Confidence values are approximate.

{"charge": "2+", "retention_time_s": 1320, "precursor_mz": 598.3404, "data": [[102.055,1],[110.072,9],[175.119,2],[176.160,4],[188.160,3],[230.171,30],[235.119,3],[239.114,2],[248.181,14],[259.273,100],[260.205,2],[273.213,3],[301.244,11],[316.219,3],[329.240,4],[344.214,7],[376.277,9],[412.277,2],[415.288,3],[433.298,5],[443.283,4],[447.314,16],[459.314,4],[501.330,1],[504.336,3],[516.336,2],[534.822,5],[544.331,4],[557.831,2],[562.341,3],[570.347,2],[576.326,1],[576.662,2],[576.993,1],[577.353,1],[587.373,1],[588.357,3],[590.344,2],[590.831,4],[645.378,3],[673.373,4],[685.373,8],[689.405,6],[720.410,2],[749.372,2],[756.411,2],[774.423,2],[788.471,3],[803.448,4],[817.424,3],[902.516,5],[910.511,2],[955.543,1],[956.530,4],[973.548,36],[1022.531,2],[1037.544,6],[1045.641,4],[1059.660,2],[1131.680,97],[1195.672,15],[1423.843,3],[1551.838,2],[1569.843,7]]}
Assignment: [TMT6plex]-VM[Oxidation]ASN[Deamidated]AK[TMT6plex] 75%
Observed mass: 1194.666 Da
Assignments:
- 376.28: y1
- 447.31: y2
- 562.34: y3
- 720.41: y5
- 329.24: b1
- 749.37: b5
- 544.33: y3-H2O
- 803.45: y6-CH4SO
- 412.28: b2-CH4SO
- 570.35: b4-CH4SO
- 685.37: b5-CH4SO
- 756.41: b6-CH4SO
- 301.24: a1
- 1195.67: precursor
- 230.17: tag ion

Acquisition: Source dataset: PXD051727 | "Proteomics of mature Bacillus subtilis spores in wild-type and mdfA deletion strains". This sample is of Bacillus subtilis PY79 origin. The sample: strain: PY79; material: mature spores; extract: high pH reversed-phase peptide fraction; fraction: 3. Protease used: trypsin. The data come from Orbitrap Fusion.